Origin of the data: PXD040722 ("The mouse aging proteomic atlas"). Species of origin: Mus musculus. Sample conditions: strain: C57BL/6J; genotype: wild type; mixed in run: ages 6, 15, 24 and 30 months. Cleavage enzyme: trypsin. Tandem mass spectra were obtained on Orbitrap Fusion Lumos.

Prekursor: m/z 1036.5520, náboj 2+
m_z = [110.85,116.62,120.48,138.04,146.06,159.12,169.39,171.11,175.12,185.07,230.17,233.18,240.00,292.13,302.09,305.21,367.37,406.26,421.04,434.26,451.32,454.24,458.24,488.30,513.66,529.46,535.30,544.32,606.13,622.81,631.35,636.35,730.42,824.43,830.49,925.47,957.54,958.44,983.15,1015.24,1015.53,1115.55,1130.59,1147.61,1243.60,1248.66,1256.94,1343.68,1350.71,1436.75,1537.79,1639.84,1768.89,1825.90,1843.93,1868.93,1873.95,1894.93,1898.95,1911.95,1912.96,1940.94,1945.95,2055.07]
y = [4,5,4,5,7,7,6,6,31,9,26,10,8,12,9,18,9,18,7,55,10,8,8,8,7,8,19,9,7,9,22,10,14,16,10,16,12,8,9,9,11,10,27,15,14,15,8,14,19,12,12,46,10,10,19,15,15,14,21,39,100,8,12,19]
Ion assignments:
m/z 175.12: y1+
m/z 544.32: y5+
m/z 631.35: y6+
m/z 730.42: y7+
m/z 957.54: y9+
m/z 1147.61: y10+
m/z 1248.66: y11+
m/z 1436.75: y13+
m/z 1537.79: y14+
m/z 434.26: b1+
m/z 535.30: b2+
m/z 636.35: b3+
m/z 824.43: b5+
m/z 925.47: b6+
m/z 1115.55: b7+
m/z 1243.60: b8+
m/z 1130.59: y10-NH3+
m/z 406.26: a1+
m/z 305.21: cleaved tag
Potential peptides:
  [TMTpro]-ETTSTTW[Trp->Kynurenin]QVVSQAVAR (90%)
Modified residues: a TMTpro tag on the N-terminus and oxidation to kynurenine on W7
Calculated monoisotopic mass: 2071.0870 Da
Precursor mass error: +1.2 ppm
Cleavages seen: 11 of 15
Protein: Titin (Ttn, A2ASS6)
Protein's organism: Mus musculus
Neutral mass: 2071.089 Da